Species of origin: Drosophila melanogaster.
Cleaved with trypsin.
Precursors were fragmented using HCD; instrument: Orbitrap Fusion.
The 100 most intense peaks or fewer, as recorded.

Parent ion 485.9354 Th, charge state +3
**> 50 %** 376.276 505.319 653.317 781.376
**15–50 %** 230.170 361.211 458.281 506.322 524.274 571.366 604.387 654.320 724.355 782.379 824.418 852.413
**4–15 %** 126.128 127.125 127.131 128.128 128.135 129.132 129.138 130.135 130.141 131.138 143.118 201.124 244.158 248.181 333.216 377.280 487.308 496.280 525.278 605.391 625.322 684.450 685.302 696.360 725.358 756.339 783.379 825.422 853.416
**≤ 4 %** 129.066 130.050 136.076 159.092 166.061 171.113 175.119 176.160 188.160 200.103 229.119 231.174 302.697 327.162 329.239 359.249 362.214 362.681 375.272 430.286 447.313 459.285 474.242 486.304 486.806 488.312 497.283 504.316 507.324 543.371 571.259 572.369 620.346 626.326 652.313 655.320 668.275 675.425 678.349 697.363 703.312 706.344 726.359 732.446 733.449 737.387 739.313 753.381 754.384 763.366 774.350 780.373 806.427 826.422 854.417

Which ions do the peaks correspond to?
376.276 = y1+ +K(tmt), 505.319 = y2+ +E, 604.387 = y3+ +V, 302.697 = y3++, 675.425 = y4+ +A, 732.446 = y5+ +G, 361.211 = b1+ +(tmt)-M, 524.274 = b2+ +Y, 653.317 = b3+ +E, 724.355 = b4+ +A, 781.376 = b5+ +G, 852.413 = b6+ +A, 359.249 = y1-NH3+, 487.308 = y2-H2O+, 244.158 = y2-H2O++, 706.344 = b4-H2O+, 763.366 = b5-H2O+, 333.216 = a1+, 496.280 = a2+, 625.322 = a3+, 696.360 = a4+, 753.381 = a5+, 824.418 = a6+, 129.066 = int(AG), 143.118 = int(AV-CO), 171.113 = int(AV), 200.103 = int(AGA), 201.124 = int(VE-CO), 229.119 = int(VE), 136.076 = immonium Y, 230.170 = cleaved tag, 126.128 = reporter ion, 127.125 = reporter ion, 127.131 = reporter ion, 128.128 = reporter ion, 128.135 = reporter ion, 129.132 = reporter ion, 129.138 = reporter ion, 130.135 = reporter ion, 130.141 = reporter ion, 131.138 = reporter ion, 231.174 = cleaved tag iso1, 362.214 = b1+ iso1, 377.280 = y1+ iso1, 488.312 = y2-H2O+ iso1, 497.283 = a2+ iso1, 506.322 = y2+ iso1, 507.324 = y2+ iso2, 525.278 = b2+ iso1, 605.391 = y3+ iso1, 626.326 = a3+ iso1, 654.320 = b3+ iso1, 655.320 = b3+ iso2, 697.363 = a4+ iso1, 725.358 = b4+ iso1, 726.359 = b4+ iso2, 733.449 = y5+ iso1, 754.384 = a5+ iso1, 782.379 = b5+ iso1, 783.379 = b5+ iso2, 825.422 = a6+ iso1, 826.422 = a6+ iso2, 853.416 = b6+ iso1, 854.417 = b6+ iso2

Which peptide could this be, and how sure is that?
(tmt)-MYEAGAVEK(tmt) (near certain, 99%)
Probable second peptide in the scan: (tmt)-VEIIANDQGNR (3+, m/z 486.60): 175.119 = y1+, 458.281 = b2+, 474.242 = y4+, 571.366 = b3+, 684.450 = b4+, 703.312 = y6+, 774.350 = y7+